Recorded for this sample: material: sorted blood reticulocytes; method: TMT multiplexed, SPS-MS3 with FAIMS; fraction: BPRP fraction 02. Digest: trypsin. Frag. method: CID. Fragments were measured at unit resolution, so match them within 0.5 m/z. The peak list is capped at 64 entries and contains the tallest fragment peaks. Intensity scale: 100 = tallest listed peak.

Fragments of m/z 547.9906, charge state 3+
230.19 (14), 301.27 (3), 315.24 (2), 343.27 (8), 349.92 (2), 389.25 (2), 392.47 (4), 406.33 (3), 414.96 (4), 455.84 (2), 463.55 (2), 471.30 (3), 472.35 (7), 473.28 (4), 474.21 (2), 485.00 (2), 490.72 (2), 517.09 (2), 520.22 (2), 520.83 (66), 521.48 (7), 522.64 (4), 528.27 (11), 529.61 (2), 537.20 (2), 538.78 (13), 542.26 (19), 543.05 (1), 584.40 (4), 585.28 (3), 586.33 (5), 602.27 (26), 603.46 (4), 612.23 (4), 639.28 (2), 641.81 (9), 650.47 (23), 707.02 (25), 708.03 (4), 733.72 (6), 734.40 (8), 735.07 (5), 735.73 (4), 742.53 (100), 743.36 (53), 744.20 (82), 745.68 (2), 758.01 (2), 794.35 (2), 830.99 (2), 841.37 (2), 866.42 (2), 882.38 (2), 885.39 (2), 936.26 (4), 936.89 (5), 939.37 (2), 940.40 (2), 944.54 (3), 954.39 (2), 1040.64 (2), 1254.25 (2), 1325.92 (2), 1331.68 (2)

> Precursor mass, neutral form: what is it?
The expression (m/z − 1.00728) × 3 evaluates to 1640.950 Da.

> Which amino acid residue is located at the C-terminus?
R, arginine.

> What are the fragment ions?
y11^2 = 641.81 | b6 = 742.53 | b13^2 = 734.40 | b7-18^2 = 406.33 | p-18^3 = 542.26 | b6 iso1 = 743.36

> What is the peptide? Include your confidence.
VEMLRLSLARNLAR
Assignment confidence: 0.90

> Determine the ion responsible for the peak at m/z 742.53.
That's b6 at m/z 742.53, in other words the first 6 residues (VEMLRL), charge 1+.